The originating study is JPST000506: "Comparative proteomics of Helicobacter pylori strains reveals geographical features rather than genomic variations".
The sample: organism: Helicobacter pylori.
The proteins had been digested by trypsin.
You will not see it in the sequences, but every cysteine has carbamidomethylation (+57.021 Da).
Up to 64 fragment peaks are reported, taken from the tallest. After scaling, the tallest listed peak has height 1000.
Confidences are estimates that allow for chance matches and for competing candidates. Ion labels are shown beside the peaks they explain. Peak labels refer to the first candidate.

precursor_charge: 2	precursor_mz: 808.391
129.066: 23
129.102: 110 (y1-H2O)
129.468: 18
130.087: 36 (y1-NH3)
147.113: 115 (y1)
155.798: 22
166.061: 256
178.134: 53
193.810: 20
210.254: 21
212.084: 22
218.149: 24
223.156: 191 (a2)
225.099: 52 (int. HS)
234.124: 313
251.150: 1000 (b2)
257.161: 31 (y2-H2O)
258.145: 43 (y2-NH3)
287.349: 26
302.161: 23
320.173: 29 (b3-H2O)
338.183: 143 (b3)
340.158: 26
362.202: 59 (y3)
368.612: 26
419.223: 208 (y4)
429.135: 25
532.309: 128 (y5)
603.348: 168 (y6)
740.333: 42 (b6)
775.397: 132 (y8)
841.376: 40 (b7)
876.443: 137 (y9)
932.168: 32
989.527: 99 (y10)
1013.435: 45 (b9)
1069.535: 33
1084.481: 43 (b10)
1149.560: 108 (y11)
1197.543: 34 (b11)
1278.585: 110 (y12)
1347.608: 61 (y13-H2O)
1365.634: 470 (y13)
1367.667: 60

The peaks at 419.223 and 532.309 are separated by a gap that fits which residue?
Observed 113.086, residue mass 113.084, matched to leucine or isoleucine (L/I).

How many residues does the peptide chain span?
A total of 15 residues.

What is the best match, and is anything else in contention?
  LHSECLTGDALGSQK, confident, 99%

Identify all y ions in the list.
y1, y3, y4, y5, y6, y8, y9, y10, y11, y12 and y13.